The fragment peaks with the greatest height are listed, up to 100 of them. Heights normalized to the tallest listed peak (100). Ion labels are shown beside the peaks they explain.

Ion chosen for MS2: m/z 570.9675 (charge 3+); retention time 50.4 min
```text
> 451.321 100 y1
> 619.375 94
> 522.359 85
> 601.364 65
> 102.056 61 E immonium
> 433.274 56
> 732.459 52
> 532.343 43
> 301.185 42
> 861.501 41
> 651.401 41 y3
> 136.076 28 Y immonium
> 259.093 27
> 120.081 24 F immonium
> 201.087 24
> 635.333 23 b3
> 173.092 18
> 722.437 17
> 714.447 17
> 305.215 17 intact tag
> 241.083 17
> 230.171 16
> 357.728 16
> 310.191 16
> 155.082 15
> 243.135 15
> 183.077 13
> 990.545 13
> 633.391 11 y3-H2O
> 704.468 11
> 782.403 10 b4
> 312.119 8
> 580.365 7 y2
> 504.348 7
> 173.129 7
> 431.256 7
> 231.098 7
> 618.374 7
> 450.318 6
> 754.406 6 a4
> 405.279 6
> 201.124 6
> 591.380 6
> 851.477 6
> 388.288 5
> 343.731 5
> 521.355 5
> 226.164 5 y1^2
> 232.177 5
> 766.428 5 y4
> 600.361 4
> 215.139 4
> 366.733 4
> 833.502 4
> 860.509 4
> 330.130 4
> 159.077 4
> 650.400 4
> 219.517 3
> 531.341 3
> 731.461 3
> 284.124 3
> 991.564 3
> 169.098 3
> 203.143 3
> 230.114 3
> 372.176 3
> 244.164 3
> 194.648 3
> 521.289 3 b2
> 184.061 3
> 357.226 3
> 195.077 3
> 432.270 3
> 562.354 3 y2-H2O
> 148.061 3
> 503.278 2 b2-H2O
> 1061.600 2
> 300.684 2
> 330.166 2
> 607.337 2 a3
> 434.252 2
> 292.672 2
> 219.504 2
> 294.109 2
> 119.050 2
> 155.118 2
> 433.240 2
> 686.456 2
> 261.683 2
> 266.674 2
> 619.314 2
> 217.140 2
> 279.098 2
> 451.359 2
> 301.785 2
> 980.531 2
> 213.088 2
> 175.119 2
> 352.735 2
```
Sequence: (+304.21)-ESNFYDAEK(+304.21)
Certainty: 99%
Error: +2.9 ppm; Share of listed intensity explained: 27%; Bonds covered: 7 of 8; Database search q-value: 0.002
Probable second peptide in the scan: (+304.21)-QVSIEEAEAK(+304.21) (3+, m/z 571.33): y2 (522.36), b2 (532.34), b3 (619.38), y4 (722.44), b4 (732.46), y5 (851.48), b5 (861.50), b6 (990.55)

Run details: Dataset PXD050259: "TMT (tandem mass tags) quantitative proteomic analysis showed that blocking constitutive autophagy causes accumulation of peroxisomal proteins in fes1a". Derived from Arabidopsis thaliana. Recorded for this sample: material: seedlings; medium: MS solid medium. Digestion was done with trypsin. Acquired on Q Exactive HF with HCD.